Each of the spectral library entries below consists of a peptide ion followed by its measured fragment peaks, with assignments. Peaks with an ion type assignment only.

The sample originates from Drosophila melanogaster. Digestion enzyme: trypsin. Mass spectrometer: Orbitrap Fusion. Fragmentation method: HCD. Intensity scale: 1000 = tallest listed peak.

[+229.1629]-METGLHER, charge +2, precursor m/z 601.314
158.092=102 (y1-17)
175.119=705 (y1)
230.170=1000 (intact tag)
304.161=54 (y2)
333.215=60 (a1)
361.210=79 (b1)
424.194=82 (y3-17)
449.736=94 (b6^2)
490.253=109 (b2)
514.258=48 (b7^2)
592.796=84 (precursor-17^2)
648.322=236 (b4)
712.373=149 (y6)
733.411=156 (a5)
761.406=437 (b5)
841.415=98 (y7)
870.471=59 (a6)
898.465=90 (b6)
1027.516=60 (b7)
Chance of being right: 0.98

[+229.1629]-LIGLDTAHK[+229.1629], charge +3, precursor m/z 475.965
143.118=23 (int. IG-28)
171.113=25 (int. IG)
181.108=23 (int. AH-28)
189.087=25 (int. DT-28)
199.071=56 (int. DT-18)
209.103=48 (int. AH)
217.082=24 (int. DT)
229.118=21 (int. LD)
230.170=582 (intact tag)
257.171=737 (y2^2)
286.139=28 (int. GLD)
292.689=105 (y3^2)
310.151=14 (int. TAH)
315.259=125 (a1)
334.208=13 (y4-18^2)
343.213=55 (y4^2)
343.254=354 (b1)
359.249=24 (y1-17)
376.275=1000 (y1)
399.223=16 (int. IGLD)
400.726=24 (y5^2)
428.343=42 (a2)
456.338=252 (b2)
469.962=19 (precursor-18^3)
485.779=27 (y7^2)
495.324=26 (y2-18)
513.335=647 (y2)
513.359=604 (b3)
542.322=22 (y8^2)
584.372=177 (y3)
598.449=103 (a4)
626.444=289 (b4)
685.418=58 (y4)
741.471=810 (b5)
800.446=55 (y5)
814.523=54 (a6)
824.508=121 (b6-18)
842.518=215 (b6)
885.561=49 (a7)
895.546=45 (b7-18)
913.557=109 (b7)
970.552=27 (y7)
Chance of being right: 0.99

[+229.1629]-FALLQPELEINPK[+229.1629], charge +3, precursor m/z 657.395
120.081=36 (Imm-F)
199.108=162 (int. PE-28)
209.092=21 (int. PE-18)
215.139=49 (int. EL-28)
225.123=21 (int. EL-18)
227.103=395 (int. PE)
228.134=26 (int. IN)
230.170=221 (intact tag)
237.168=63 (y2^2)
242.150=29 (int. LQ)
243.134=80 (int. EL)
340.186=149 (int. PEL)
349.243=25 (a1)
355.160=14 (int. QPE)
359.249=12 (y1-17)
376.275=353 (y1)
377.238=97 (b1)
420.280=34 (a2)
448.276=290 (b2)
455.318=15 (y2-18)
469.229=130 (int. PELE)
473.328=1000 (y2)
533.365=63 (a3)
561.360=704 (b3)
569.361=39 (y3-18)
570.345=43 (y3-17)
582.313=12 (int. PELEI)
587.371=299 (y3)
646.449=39 (a4)
674.444=523 (b4)
700.456=125 (y4)
774.508=98 (a5)
802.503=737 (b5)
811.488=20 (y5-18)
829.498=70 (y5)
942.582=42 (y6)
1000.602=13 (a7)
1001.607=14 (a7 13C)
1011.571=24 (b7-17)
1028.598=95 (b7)
1029.601=106 (b7 13C)
1141.684=11 (b8)
1168.678=20 (y8)
1169.680=23 (y8 13C)
1270.724=19 (b9)
Chance of being right: 0.99

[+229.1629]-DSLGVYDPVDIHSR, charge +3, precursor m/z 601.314
136.076=918 (Imm-Y)
157.097=31 (int. GV)
158.092=35 (y1-17)
169.134=304 (int. PV-28)
175.119=204 (y1)
185.092=79 (int. DP-28)
197.128=78 (int. PV)
200.108=36 (y3^2)
213.087=47 (int. DP)
225.098=41 (int. HS)
230.170=738 (intact tag)
251.102=51 (int. YD-28)
251.150=61 (int. IH)
262.151=142 (y2)
279.097=181 (int. YD)
312.155=202 (int. DPV)
317.202=123 (a1)
345.197=166 (b1)
363.698=30 (y6^2)
366.177=58 (int. DIH)
382.183=131 (y3-17)
399.210=253 (y3)
404.234=200 (a2)
412.224=166 (y7^2)
425.239=36 (int. PVDI)
427.182=40 (int. DPVD)
432.229=354 (b2)
495.267=46 (y4-17)
512.294=660 (y4)
517.318=184 (a3)
545.313=343 (b3)
562.298=42 (int. PVDIH)
610.292=63 (y5-17)
627.321=835 (y5)
673.408=498 (a5)
701.403=962 (b5)
726.389=344 (y6)
805.432=53 (y7-18)
806.412=69 (y7-17)
823.442=1000 (y7)
836.472=33 (a6)
864.467=94 (b6)
938.470=133 (y8)
979.494=404 (b7)
1101.533=51 (y9)
1102.536=58 (y9 13C)
Chance of being right: 0.99

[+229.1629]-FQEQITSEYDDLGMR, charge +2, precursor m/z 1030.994
136.076=51 (Imm-Y)
158.092=108 (y1-17)
161.074=33 (int. GM-28)
175.119=324 (y1)
189.069=28 (int. GM)
217.082=22 (int. SE)
230.170=719 (intact tag)
258.108=42 (int. QE)
286.139=38 (int. DLG)
289.133=69 (y2-17)
306.159=39 (y2)
346.154=114 (y3-17)
349.243=211 (a1)
363.180=85 (y3)
368.156=21 (int. QEQ-18)
377.238=338 (b1)
386.167=40 (int. QEQ)
394.124=70 (int. YDD)
459.238=90 (y4-17)
476.264=1000 (y4)
477.300=97 (a2)
505.297=255 (b2)
573.281=20 (y5-18)
574.264=47 (y5-17)
591.291=497 (y5)
606.344=141 (a3)
634.339=304 (b3)
689.290=25 (y6-17)
706.318=41 (y6)
734.403=134 (a4)
762.398=487 (b4)
847.487=65 (a5)
869.382=126 (y7)
875.482=191 (b5)
958.521=23 (b6-18)
976.530=98 (b6)
998.424=31 (y8)
1022.487=42 (precursor-17^2)
1045.550=36 (b7-18)
1063.561=43 (b7)
1085.455=66 (y9)
1174.593=21 (b8-18)
1175.593=25 (b8-18 13C)
1186.504=108 (y10)
1187.505=110 (y10 13C)
1192.604=61 (b8)
1299.586=55 (y11)
1300.590=60 (y11 13C)
1410.627=34 (y12-17)
1411.624=38 (y12-17 13C)
1427.646=44 (y12)
1428.651=60 (y12 13C)
1470.693=32 (b10)
1471.696=40 (b10 13C)
1556.688=34 (y13)
1557.691=60 (y13 13C)
1585.722=57 (b11)
1586.723=72 (b11 13C)
1667.727=27 (y14-17)
1684.745=26 (y14)
1685.749=43 (y14 13C)
Chance of being right: 0.99

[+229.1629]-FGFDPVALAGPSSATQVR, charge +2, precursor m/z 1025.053
120.081=15 (Imm-F)
155.081=13 (int. GP)
158.092=29 (y1-17)
169.133=32 (int. PV-28)
175.119=144 (y1)
197.128=24 (int. PV)
230.113=29 (int. TQ)
230.170=545 (intact tag)
257.160=27 (y2-17)
268.165=64 (int. PVA)
274.187=30 (y2)
329.181=12 (int. TQV)
349.243=134 (a1)
377.238=188 (b1)
381.249=22 (int. PVAL)
383.191=17 (int. DPVA)
385.219=15 (y3-17)
402.245=15 (y3)
406.265=18 (a2)
434.259=164 (b2)
452.286=19 (int. PVALA)
486.266=13 (y4-17)
503.293=24 (y4)
553.333=156 (a3)
572.266=19 (int. PSSATQ)
574.330=27 (y5)
581.327=113 (b3)
661.362=18 (y6)
696.354=1000 (b4)
793.408=38 (b5)
828.420=15 (y8-17)
845.441=56 (y8)
864.481=60 (a6)
885.442=41 (y9-17)
892.476=89 (b6)
902.468=111 (y9)
935.519=20 (a7)
956.481=16 (y10-17)
963.512=133 (b7)
973.505=118 (y10)
1016.543=14 (precursor-17^2)
1048.604=19 (a8)
1076.595=72 (b8)
1086.588=88 (y11)
1147.633=42 (b9)
1148.635=44 (b9 13C)
1157.625=92 (y12)
1204.653=32 (b10)
1205.657=34 (b10 13C)
1256.693=18 (y13)
1257.696=19 (y13 13C)
1335.734=42 (y14-18)
1336.734=63 (y14-18 13C)
1353.746=632 (y14)
1354.749=797 (y14 13C)
1451.751=13 (y15-17)
1468.774=19 (y15)
1469.775=28 (y15 13C)
1672.856=23 (y17)
1673.867=36 (y17 13C)
Chance of being right: 0.99